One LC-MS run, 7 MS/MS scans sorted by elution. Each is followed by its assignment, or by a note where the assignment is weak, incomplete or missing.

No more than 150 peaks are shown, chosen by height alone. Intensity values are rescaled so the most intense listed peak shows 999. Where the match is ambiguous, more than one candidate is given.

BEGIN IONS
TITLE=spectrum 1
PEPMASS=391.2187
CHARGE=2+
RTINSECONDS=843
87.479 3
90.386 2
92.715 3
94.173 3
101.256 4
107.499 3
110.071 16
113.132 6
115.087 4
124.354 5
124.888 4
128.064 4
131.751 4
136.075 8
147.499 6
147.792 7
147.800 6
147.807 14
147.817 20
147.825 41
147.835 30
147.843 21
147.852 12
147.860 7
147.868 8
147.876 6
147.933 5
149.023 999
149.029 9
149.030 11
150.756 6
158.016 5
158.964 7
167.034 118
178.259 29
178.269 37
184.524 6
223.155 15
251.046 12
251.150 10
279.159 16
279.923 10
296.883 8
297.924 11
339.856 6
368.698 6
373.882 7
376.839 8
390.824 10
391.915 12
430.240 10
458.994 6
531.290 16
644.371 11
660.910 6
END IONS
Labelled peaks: 531.290 -> y5, 251.150 -> b2 +LH, 223.155 -> a2, 110.071 -> immonium H
Putative peptide: LHAPTSR
How sure: low, 55%
Other candidates: HLAPTSR [very low, 5%]
The order of two neighbouring residues is in doubt.

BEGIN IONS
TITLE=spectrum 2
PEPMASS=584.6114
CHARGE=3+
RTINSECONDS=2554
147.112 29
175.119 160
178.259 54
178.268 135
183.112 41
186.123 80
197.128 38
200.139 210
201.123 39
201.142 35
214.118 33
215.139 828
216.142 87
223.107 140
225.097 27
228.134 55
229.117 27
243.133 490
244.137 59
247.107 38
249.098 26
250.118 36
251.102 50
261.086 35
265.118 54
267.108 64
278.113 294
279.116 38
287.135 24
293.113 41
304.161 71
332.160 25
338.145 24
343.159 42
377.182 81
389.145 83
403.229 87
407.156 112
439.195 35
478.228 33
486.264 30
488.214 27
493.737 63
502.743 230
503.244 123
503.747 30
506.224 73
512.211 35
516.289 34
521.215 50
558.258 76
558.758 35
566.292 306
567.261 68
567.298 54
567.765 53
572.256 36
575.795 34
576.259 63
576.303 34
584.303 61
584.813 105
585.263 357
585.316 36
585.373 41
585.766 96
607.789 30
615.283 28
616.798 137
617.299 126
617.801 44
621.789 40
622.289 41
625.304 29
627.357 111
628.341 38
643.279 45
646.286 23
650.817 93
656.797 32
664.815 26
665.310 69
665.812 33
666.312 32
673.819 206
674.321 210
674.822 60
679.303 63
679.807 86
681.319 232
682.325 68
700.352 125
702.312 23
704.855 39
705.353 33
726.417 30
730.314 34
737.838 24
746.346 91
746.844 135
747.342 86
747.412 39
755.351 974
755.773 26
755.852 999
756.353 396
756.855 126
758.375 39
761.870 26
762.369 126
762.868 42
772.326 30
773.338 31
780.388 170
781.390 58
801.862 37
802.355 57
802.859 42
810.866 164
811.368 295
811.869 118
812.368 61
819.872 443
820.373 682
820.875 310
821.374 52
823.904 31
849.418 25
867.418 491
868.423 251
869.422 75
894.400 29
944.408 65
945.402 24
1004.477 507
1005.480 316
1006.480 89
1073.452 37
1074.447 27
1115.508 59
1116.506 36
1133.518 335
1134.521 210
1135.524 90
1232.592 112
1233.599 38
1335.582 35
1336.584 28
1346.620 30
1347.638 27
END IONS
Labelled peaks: 175.119 -> y1 +R, 304.161 -> y2 +E, 403.229 -> y3 +V, 566.292 -> y4 +Y, 681.319 -> y5 +D, 780.388 -> y6 +V, 867.418 -> y7 +S, 1004.477 -> y8 +H, 502.743 -> y8++, 1133.518 -> y9 +E, 567.261 -> y9++, 1232.592 -> y10 +V, 616.798 -> y10++, 1346.620 -> y11 +N, 673.819 -> y11++, 755.351 -> y12++ +Y, 819.872 -> y13++ +E, 243.133 -> b2 +IE, 287.135 -> y2-NH3, 332.160 -> y5-H2O++, 493.737 -> y8-H2O++, 1115.508 -> y9-H2O, 558.258 -> y9-H2O++, 607.789 -> y10-H2O++, 664.815 -> y11-H2O++, 665.310 -> y11-NH3++, 746.346 -> y12-H2O++, 746.844 -> y12-NH3++, 810.866 -> y13-H2O++, 215.139 -> a2, 186.123 -> internal NV-CO, 201.123 -> internal VE-CO, 214.118 -> internal NV, 225.097 -> internal HS, 229.117 -> internal VE, 249.098 -> internal EH-H2O, 250.118 -> internal YN-CO, 265.118 -> internal EY-CO, 267.108 -> internal EH, 278.113 -> internal YN, 293.113 -> internal EY, 343.159 -> internal NVE, 377.182 -> internal YNV, 389.145 -> internal EYN-H2O, 407.156 -> internal EYN, 439.195 -> internal HSVD, 506.224 -> internal EYNV, 216.142 -> a2 M+1, 244.137 -> b2 M+1, 279.116 -> internal YN M+1, 503.244 -> y8++ M+1, 503.747 -> y8++ M+2, 558.758 -> y9-H2O++ M+1, 567.298 -> y4 M+1, 567.765 -> y9++ M+1, 617.299 -> y10++ M+1, 617.801 -> y10++ M+2, 665.812 -> y11-NH3++ M+1, 666.312 -> y11-NH3++ M+2, 674.321 -> y11++ M+1, 674.822 -> y11++ M+2, 682.325 -> y5 M+1, 747.342 -> y12-NH3++ M+1, 755.852 -> y12++ M+1, 756.353 -> y12++ M+2, 756.855 -> y12++ M+3, 781.390 -> y6 M+1, 811.368 -> y13-H2O++ M+1, 811.869 -> y13-H2O++ M+2, 812.368 -> y13-H2O++ M+3, 820.373 -> y13++ M+1, 820.875 -> y13++ M+2, 821.374 -> y13++ M+3, 868.423 -> y7 M+1, 869.422 -> y7 M+2, 1005.480 -> y8 M+1, 1006.480 -> y8 M+2, 1116.506 -> y9-H2O M+1, 1134.521 -> y9 M+1, 1135.524 -> y9 M+2, 1233.599 -> y10 M+1
Putative peptide: IEYNVEHSVDYVER
How sure: high, 99%

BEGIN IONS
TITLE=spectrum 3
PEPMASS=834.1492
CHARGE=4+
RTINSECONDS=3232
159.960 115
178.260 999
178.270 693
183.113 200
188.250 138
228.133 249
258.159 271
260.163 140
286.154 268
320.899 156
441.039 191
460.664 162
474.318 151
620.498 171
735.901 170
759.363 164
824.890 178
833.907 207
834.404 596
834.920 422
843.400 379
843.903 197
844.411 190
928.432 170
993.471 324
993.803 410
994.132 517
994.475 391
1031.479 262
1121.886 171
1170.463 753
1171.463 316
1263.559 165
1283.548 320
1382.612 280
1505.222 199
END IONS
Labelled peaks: 843.400 -> y13++, 993.471 -> y25+++, 228.133 -> b2 +LN, 824.890 -> b15++, 1263.559 -> y21-H2O++, 1382.612 -> y23-H2O++, 759.363 -> b14-H2O++, 1505.222 -> b26-H2O++, 843.903 -> y13++ M+1, 844.411 -> y13++ M+2, 993.803 -> y25+++ M+1, 994.132 -> y25+++ M+2
Putative peptide: LNQPVTHVDQSSDNIIIETLNHEHYEC[+57.0215]K
How sure: low, 60%

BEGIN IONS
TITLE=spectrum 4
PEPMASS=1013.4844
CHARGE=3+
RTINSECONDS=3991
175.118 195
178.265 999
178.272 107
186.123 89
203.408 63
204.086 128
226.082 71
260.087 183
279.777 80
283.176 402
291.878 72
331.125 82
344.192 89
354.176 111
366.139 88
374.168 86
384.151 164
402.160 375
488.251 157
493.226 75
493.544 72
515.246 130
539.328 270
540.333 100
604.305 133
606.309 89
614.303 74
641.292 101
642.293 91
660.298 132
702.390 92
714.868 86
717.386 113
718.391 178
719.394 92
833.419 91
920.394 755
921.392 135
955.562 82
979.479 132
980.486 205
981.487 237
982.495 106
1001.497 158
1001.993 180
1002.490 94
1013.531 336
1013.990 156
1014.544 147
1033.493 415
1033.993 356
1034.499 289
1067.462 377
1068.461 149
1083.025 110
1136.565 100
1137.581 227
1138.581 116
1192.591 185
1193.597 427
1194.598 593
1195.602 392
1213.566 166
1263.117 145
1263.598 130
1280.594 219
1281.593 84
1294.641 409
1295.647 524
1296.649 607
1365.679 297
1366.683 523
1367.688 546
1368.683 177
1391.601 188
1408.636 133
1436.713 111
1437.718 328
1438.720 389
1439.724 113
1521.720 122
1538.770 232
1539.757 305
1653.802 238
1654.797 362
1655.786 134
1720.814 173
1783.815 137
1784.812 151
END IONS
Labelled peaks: 175.118 -> y1 +R, 539.328 -> y5, 702.390 -> y6 +Y, 1783.815 -> y15, 1033.493 -> y18++ +PGK, 1083.025 -> y19++ +V, 260.087 -> b3 +SGD, 331.125 -> b4 +A, 402.160 -> b5 +A, 515.246 -> b6 +I, 1263.598 -> y11-NH3, 1521.720 -> y13-H2O, 1001.497 -> y18-CH4SO++, 384.151 -> b5-H2O, 374.168 -> a5, 540.333 -> y5 M+1, 1001.993 -> y18-CH4SO++ M+1, 1002.490 -> y18-CH4SO++ M+2, 1033.993 -> y18++ M+1, 1034.499 -> y18++ M+2, 1784.812 -> y15 M+1
Putative peptide: SGDAAIVEMVPGKPM[+15.9949]C[+57.0215]VESFSQYPPLGR
How sure: fairly high, 90%
Likely interfering peptide: GTGGVDTAATGGVFDISNLDR [z=2] - 604.305 -> y5, 717.386 -> y6, 979.479 -> y8, 1192.591 -> y11

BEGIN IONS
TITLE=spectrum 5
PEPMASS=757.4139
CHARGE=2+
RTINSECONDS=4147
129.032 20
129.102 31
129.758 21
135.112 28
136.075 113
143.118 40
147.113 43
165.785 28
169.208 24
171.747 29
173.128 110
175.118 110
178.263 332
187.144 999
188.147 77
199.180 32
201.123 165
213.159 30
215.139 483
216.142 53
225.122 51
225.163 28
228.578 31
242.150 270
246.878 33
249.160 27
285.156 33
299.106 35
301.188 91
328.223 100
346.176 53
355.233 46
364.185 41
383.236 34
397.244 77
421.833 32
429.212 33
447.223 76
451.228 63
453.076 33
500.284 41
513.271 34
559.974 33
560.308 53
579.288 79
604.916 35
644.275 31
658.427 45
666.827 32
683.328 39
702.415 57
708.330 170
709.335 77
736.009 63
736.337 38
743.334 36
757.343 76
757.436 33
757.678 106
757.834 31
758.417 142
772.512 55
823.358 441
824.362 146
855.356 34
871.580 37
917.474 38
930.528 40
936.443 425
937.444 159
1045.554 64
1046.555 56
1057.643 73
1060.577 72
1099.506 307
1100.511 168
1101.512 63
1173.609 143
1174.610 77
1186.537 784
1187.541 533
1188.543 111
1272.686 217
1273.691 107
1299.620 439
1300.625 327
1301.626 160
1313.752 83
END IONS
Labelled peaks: 175.118 -> y1 +R, 702.415 -> y6, 930.528 -> y8 +DL, 1045.554 -> y9 +D, 1173.609 -> y10 +Q, 1272.686 -> y11 +V, 242.150 -> b2 +IQ, 225.122 -> b2-NH3, 1046.555 -> y9 M+1, 1174.610 -> y10 M+1, 1273.691 -> y11 M+1
Putative peptide: IQVQDDLLETLAR
How sure: fairly high, 90%
Likely interfering peptide: TIISYIDEQFER [z=2] - 215.139 -> b2, 328.223 -> b3, 451.228 -> y3, 579.288 -> y4, 708.330 -> y5, 823.358 -> y6, 936.443 -> y7, 1099.506 -> y8, 1186.537 -> y9, 1299.620 -> y10

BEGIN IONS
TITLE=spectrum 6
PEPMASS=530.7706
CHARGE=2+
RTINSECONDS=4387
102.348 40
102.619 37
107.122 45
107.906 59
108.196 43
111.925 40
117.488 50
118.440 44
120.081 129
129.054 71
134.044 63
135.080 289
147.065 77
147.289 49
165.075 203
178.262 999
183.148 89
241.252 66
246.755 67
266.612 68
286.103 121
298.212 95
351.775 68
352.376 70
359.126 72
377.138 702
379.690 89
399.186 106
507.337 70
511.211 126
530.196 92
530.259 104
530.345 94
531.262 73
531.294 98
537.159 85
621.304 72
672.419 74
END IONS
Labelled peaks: 134.044 -> y1 +D, 537.159 -> y5, 298.212 -> b3 +ALL, 359.126 -> y4-H2O
Putative peptide: ALLLLC[+57.0215]GGED
How sure: fairly high, 90%

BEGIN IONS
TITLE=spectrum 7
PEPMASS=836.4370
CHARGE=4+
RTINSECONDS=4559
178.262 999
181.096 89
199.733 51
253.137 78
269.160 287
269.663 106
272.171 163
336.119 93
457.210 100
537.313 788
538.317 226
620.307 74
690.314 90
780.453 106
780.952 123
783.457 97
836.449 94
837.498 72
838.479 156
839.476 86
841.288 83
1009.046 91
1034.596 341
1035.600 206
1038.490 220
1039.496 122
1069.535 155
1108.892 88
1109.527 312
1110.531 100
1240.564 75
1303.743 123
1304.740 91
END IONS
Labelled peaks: 272.171 -> y2 +PR, 537.313 -> y5 +PPA, 269.160 -> y5++, 783.457 -> y7 +FV, 1069.535 -> y10 +GND, 838.479 -> b10, 1034.596 -> b12 +PV, 1303.743 -> b15 +PTA, 457.210 -> internal PLMD, 269.663 -> y5++ M+1, 538.317 -> y5 M+1, 839.476 -> b10 M+1, 1035.600 -> b12 M+1, 1304.740 -> b15 M+1
Putative peptide: KPAAAGLSAAPVPTAPAAGAPLMDFGNDFVPPAPR
How sure: low, 60%
Likely interfering peptide: IMQSSSEVGYDAMAGDFVNMVEK [z=3] - 620.307 -> y5, 1038.490 -> y9, 1109.527 -> y10, 1240.564 -> y11

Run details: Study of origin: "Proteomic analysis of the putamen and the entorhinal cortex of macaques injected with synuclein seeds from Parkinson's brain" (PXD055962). Conditions of this sample: organism: Papio (baboon). The protease here was trypsin. Note that the data were acquired on Orbitrap Fusion Lumos with HCD fragmentation.